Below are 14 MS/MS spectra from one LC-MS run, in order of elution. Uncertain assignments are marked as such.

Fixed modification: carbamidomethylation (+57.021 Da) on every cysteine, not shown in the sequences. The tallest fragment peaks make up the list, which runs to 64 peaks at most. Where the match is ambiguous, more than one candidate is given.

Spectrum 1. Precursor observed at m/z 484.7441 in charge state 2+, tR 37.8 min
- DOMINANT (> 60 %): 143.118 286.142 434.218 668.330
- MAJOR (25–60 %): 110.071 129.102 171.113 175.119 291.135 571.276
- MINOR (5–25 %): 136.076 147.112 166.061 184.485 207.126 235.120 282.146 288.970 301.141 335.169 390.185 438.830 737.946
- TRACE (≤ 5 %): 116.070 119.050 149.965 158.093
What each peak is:
110.071 → H immonium
143.118 → a2
158.093 → y1-17
171.113 → b2
175.119 → y1
207.126 → internal PH-28
235.120 → internal PH
282.146 → b3-18
286.142 → y5^2
390.185 → y7-18^2
434.218 → y4
571.276 → y5
668.330 → y6
Possible sequences:
#1 GIEPHGMAR at M+1 [confident, 99%]
Elemental formula: C40H66N14O12S | Matched intensity: 73% | Bonds covered: 5 of 8

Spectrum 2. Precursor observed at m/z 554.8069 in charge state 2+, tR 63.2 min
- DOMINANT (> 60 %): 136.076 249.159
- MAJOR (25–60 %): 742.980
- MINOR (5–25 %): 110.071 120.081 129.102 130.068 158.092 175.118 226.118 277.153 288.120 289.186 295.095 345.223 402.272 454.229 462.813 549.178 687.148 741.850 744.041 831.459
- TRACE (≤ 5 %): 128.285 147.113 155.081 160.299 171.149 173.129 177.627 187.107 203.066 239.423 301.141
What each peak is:
129.102 → y1-18
136.076 → Y immonium
147.113 → y1
249.159 → a2
277.153 → b2
288.120 → internal TAD
289.186 → y3
402.272 → y4
831.459 → y9
Possible sequences:
#1 YLAATADIAAK at M+1 [leaning, 65%]

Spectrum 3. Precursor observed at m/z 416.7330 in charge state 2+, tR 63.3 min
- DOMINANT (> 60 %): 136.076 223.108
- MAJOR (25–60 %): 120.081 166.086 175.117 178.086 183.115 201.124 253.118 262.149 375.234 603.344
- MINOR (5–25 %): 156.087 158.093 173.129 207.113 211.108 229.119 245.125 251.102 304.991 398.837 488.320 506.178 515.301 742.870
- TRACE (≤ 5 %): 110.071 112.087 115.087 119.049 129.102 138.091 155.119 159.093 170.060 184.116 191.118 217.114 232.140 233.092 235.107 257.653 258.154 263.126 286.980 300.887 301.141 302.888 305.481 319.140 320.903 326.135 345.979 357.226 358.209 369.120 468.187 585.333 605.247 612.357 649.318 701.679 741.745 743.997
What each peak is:
112.087 → R-17 immonium
158.093 → y1-17
175.117 → y1
201.124 → a2
211.108 → b2-18
229.119 → b2
245.125 → y2-17
262.149 → y2
326.135 → b3-18
357.226 → y3-18
358.209 → y3-17
375.234 → y3
488.320 → y4
585.333 → y5-18
603.344 → y5
Possible sequences:
#1 LDDLISR at M+1 [confident, 98%]
Elemental formula: C35H62N10O13 | Matched intensity: 34% | Bonds covered: 5 of 6

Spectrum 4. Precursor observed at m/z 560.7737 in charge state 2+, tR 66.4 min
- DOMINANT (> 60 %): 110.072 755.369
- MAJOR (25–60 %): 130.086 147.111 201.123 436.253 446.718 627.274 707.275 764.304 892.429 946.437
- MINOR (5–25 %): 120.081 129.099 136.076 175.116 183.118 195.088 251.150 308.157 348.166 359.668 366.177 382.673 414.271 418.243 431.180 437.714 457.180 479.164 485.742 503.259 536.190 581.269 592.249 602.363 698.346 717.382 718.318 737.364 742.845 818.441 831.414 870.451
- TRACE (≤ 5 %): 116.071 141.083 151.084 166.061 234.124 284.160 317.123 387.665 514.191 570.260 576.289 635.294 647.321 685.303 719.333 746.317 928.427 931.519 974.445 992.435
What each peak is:
110.072 → H immonium
120.081 → F immonium
130.086 → y1-17
147.111 → y1
195.088 → internal HG
201.123 → a2
251.150 → internal LH
348.166 → b3-18
366.177 → b3
414.271 → y4
431.180 → b8^2
437.714 → y8-18^2
446.718 → y8^2
479.164 → internal HGFD[Cation:Na]
503.259 → y9^2
698.346 → y6
707.275 → b6
737.364 → y7-18
755.369 → y7
764.304 → b7
892.429 → y8
Possible sequences:
#1 DLHGFDGPIK with a sodium ion in place of a proton (+21.982 Da); the site is not settled [fairly confident, 90%]
Protein: Glucose-methanol-choline oxidoreductase N-terminal domain-containing protein (CKM354_001161900, A0A9P3CYR5) | Residues: 140-149

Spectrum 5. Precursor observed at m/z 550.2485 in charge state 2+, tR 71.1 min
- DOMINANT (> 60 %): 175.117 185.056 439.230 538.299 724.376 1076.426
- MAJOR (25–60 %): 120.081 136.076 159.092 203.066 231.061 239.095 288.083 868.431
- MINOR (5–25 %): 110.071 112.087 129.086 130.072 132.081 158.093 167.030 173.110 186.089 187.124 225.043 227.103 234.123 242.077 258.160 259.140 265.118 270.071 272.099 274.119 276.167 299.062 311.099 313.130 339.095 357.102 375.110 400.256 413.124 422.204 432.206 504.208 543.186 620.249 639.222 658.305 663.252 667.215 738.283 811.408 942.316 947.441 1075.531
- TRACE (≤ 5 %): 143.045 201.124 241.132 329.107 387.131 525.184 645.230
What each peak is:
112.087 → R-17 immonium
136.076 → Y immonium
158.093 → y1-17
159.092 → W immonium
175.117 → y1
203.066 → a2
231.061 → b2
258.160 → y2-18
259.140 → y2-17
265.118 → internal YT
270.071 → b3-18
274.119 → internal SW
276.167 → y2
288.083 → b3
357.102 → b4-18
375.110 → b4
422.204 → y3-17
439.230 → y3
538.299 → y4
543.186 → b5-18
724.376 → y5
811.408 → y6
868.431 → y7
Possible sequences:
#1 DDGSWVYTR at M+1 [confident, 99%]
Elemental formula: C48H67N13O17 | Matched intensity: 56% | Bonds covered: 7 of 8

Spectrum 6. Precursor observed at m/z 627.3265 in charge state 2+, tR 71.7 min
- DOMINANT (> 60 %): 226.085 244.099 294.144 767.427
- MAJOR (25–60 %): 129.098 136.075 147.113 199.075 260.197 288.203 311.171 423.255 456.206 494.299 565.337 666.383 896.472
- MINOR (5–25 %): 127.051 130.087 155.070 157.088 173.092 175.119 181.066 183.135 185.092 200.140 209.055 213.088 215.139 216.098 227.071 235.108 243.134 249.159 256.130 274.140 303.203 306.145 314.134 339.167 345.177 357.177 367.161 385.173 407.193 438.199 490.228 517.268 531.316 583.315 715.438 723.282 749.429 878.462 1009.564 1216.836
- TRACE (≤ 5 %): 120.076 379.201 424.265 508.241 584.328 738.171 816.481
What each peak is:
130.087 → y1-17
136.075 → Y immonium
147.113 → y1
173.092 → internal TA
215.139 → internal IE-28
216.098 → a2
226.085 → b2-18
235.108 → internal AY
243.134 → internal IE
256.130 → internal TTA-18
260.197 → y2
274.140 → internal TTA
306.145 → internal AAY
339.167 → b3-18
345.177 → internal TTAA
357.177 → b3
407.193 → internal TAAY
423.255 → y3
494.299 → y4
565.337 → y5
666.383 → y6
749.429 → y7-18
767.427 → y7
878.462 → y8-18
896.472 → y8
1009.564 → y9
Possible sequences:
#1 ENIETTAAYLK at M+1 [confident, 99%]
Elemental formula: C55H89N13O20 | Matched intensity: 51% | Bonds covered: 9 of 10 | Protein: Fructose-bisphosphate aldolase (CKM354_000050000, A0A9P3FB17) | Residues: 152-162

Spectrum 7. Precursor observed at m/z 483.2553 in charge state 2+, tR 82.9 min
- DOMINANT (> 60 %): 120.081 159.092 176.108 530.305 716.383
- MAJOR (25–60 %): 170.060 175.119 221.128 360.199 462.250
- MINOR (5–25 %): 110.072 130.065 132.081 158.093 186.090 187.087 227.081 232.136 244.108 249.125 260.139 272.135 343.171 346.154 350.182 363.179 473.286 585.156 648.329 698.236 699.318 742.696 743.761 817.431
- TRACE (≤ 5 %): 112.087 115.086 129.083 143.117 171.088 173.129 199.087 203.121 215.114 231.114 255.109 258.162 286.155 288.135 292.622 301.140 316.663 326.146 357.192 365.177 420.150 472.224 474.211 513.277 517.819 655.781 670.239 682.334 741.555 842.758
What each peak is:
112.087 → R-17 immonium
120.081 → F immonium
158.093 → y1-17
159.092 → W immonium
175.119 → y1
221.128 → a2
231.114 → b2-18
244.108 → internal WG
249.125 → b2
260.139 → internal TW-28
272.135 → y2-17
288.135 → internal TW
343.171 → y3-17
350.182 → y6-17^2
357.192 → internal WGI
360.199 → y3
473.286 → y4
474.211 → b4-18
513.277 → y5-17
530.305 → y5
716.383 → y6
817.431 → y7
Possible sequences:
#1 FTWGIANR at M+1 [confident, 99%]
Elemental formula: C45H65N13O11 | Matched intensity: 59% | Bonds covered: 6 of 7

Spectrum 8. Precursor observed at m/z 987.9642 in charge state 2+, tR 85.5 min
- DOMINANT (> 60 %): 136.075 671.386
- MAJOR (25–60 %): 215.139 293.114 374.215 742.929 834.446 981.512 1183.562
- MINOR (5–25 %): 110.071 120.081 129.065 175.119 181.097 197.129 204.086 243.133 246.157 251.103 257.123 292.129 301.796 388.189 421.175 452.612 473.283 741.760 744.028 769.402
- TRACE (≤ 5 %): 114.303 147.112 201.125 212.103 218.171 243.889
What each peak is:
120.081 → F immonium
136.075 → Y immonium
175.119 → y1
201.125 → internal TV
215.139 → a2
243.133 → b2
246.157 → y2
257.123 → internal QQ
293.114 → internal YE
374.215 → y3
388.189 → b3-18
421.175 → internal YEQ
473.283 → y4
671.386 → y6
834.446 → y7
981.512 → y8
1183.562 → y10
Possible sequences:
#1 EIYEQQSDFYPTVQAR at M+1 [confident, 98%]
Elemental formula: C88H128N22O30 | Matched intensity: 76% | Bonds covered: 9 of 15 | Protein: Glutaminase GtaA (CKM354_000524900, A0A9P3CFU2) | Residues: 604-619

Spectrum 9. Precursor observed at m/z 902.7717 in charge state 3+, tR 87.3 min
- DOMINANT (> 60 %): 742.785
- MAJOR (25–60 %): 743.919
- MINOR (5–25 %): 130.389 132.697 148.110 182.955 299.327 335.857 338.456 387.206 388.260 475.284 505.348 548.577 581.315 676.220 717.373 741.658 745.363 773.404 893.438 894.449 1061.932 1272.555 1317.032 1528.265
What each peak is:
387.206 → b7^2
388.260 → y3
475.284 → y4
581.315 → b11^2
717.373 → b14^2
773.404 → b7
1272.555 → y11
Possible sequences:
#1 ISAHVHQIFGASNAASDMTYESLQK at M+1 [tentative, 60%]

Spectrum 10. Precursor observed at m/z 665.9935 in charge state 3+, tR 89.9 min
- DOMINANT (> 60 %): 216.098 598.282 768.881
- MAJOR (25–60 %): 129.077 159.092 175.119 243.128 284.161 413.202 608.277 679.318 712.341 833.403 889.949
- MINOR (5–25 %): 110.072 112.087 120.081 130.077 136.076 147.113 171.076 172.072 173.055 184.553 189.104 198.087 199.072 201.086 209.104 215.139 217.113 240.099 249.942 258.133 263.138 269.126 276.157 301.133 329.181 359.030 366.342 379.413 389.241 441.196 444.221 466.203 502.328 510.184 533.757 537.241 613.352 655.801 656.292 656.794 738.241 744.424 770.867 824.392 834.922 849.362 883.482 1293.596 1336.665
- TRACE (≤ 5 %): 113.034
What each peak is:
110.072 → H immonium
147.113 → y1
159.092 → W immonium
209.104 → b2
269.126 → b6^2
276.157 → y2
389.241 → y3
466.203 → b5
502.328 → y4
537.241 → b6
608.277 → b7
613.352 → y5-17
679.318 → b8
744.424 → y6
Possible sequences:
#1 HAAEGAAAEQEWNQLLEK at M+1 [confident, 99%]
Elemental formula: C86H131N25O30 | Matched intensity: 18% | Bonds covered: 10 of 17

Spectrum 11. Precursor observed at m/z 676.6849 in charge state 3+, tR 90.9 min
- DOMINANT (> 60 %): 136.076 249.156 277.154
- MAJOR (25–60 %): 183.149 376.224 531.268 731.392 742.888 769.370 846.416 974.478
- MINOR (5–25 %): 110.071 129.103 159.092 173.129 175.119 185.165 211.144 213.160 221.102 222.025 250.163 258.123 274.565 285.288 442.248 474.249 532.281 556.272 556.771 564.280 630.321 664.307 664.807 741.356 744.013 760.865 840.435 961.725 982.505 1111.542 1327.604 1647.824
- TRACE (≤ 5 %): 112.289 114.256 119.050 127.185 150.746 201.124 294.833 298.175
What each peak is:
110.071 → H immonium
136.076 → Y immonium
173.129 → internal IS-28
175.119 → y1
183.149 → internal IP-28
185.165 → internal LV-28
201.124 → internal IS
211.144 → internal IP
213.160 → internal LV
249.156 → a2
277.154 → b2
298.175 → internal PIS
376.224 → b3
474.249 → y4
531.268 → y5
556.272 → y10^2
556.771 → y10^2 iso1
564.280 → internal PISEH
664.307 → y12^2
664.807 → y12^2 iso1
731.392 → y7
760.865 → y14-17^2
769.370 → y14^2
846.416 → y8
974.478 → y9
1111.542 → y10
1327.604 → y12
Possible sequences:
#1 YLVIPISEHQDTVGPMAR at M+2 [confident, 99%]
Elemental formula: C90H144N24O27S | Matched intensity: 75% | Bonds covered: 11 of 17

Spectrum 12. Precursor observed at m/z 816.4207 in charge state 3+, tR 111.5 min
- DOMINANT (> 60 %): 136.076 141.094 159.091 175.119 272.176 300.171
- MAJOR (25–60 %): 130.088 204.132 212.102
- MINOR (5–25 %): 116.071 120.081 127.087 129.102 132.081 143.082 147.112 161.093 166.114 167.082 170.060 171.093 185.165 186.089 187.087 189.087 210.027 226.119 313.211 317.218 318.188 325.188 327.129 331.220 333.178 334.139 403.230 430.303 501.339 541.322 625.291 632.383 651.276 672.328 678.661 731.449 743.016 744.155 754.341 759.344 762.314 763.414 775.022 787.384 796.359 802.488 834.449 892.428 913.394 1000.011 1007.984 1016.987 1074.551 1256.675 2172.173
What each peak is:
129.102 → y1-18
130.088 → y1-17
147.112 → y1
159.091 → W immonium
204.132 → y2
212.102 → internal PGG
272.176 → a2
300.171 → b2
317.218 → y3
327.129 → internal PGGD
430.303 → y4
501.339 → y5
541.322 → b4
632.383 → y6
731.449 → y7
802.488 → y8
1074.551 → y22^2
1256.675 → y13
Possible sequences:
#1 IWIQGGVHGNEPGGDQAVMALLGK [fairly confident, 90%]
Elemental formula: C108H171N31O32S | Matched intensity: 41% | Bonds covered: 11 of 23

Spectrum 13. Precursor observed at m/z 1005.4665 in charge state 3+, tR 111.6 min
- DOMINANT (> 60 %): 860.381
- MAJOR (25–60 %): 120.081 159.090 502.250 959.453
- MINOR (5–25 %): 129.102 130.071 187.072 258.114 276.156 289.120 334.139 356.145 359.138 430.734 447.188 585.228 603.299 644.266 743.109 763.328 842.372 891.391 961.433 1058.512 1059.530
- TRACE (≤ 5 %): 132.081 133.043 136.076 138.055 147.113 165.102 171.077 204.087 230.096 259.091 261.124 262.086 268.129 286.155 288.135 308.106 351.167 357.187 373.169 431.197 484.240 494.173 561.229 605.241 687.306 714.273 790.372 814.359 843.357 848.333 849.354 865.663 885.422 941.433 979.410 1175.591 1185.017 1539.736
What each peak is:
120.081 → F immonium
129.102 → y1-18
133.043 → C(cam) immonium
136.076 → Y immonium
147.113 → y1
159.090 → W immonium
187.072 → b2
259.091 → internal EE
261.124 → internal PY
262.086 → internal CT
276.156 → y2
286.155 → internal WV
288.135 → internal TW
308.106 → internal FC
334.139 → b3
356.145 → internal PEE
359.138 → internal PCT
373.169 → internal TGVD
447.188 → internal PYAD
484.240 → y4-18
494.173 → b4
502.250 → y4
561.229 → internal PYADN
603.299 → y5
714.273 → internal PCTPEE
763.328 → y6
842.372 → y7-18
843.357 → y7-17
848.333 → b8-18
860.381 → y7
941.433 → y8-18
959.453 → y8
979.410 → b9
1058.512 → y9
Possible sequences:
#1 DAFCTGVDLKPYADNTWVVPCTPEEK at M+2 [fairly confident, 90%]
Elemental formula: C133H198N32O44S2 | Matched intensity: 74% | Bonds covered: 12 of 25

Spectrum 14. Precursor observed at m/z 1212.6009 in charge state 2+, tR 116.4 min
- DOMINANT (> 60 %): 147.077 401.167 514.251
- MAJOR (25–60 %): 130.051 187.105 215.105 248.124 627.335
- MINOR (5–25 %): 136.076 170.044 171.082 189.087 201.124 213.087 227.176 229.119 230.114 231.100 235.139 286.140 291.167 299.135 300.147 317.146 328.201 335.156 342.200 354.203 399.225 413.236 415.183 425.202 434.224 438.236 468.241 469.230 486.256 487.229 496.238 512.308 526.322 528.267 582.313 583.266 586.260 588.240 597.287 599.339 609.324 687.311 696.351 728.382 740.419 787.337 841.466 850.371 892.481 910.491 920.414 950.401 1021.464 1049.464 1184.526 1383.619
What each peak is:
130.051 → y1-17
136.076 → Y immonium
147.077 → y1
187.105 → a2
189.087 → internal TS
201.124 → internal SI
215.105 → b2
227.176 → internal II
229.119 → internal DI
230.114 → y2-18
231.100 → y2-17
248.124 → y2
286.140 → b3
317.146 → y3-18
335.156 → y3
342.200 → internal DII
399.225 → internal VADI
401.167 → b4
413.236 → internal ADII
434.224 → y4
486.256 → a5
496.238 → b5-18
514.251 → b5
597.287 → y5
599.339 → a6
609.324 → b6-18
627.335 → b6
740.419 → b7
841.466 → b8
910.491 → b9-18
920.414 → y8
1021.464 → y9
1184.526 → y10
1383.619 → y12
Possible sequences:
#1 DVADIILTSIAQYTHGEYVSTQ [confident, 99%]
Elemental formula: C107H166N26O38 | Matched intensity: 77% | Bonds covered: 16 of 21 | Protein: Ecp2 effector protein-like domain-containing protein (CKM354_001213000, A0A9P3CZG7) | Residues: 112-133

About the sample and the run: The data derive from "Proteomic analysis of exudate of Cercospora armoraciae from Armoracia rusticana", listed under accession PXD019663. Organism(s): Cercospora armoraciae. This study characterises the proteins in droplet exudate produced by the horseradish leaf spot pathogen Cercospora armoraciae grown on potato dextrose agar, to explore the exudate's possible role in virulence. A single pooled exudate sample was analysed by shotgun proteomics, with no comparison groups. Sample details: material: hyphal exudate droplets; medium: potato dextrose agar; time: 20 days growth. The protease used was trypsin. Spectrometer: Orbitrap Fusion Lumos.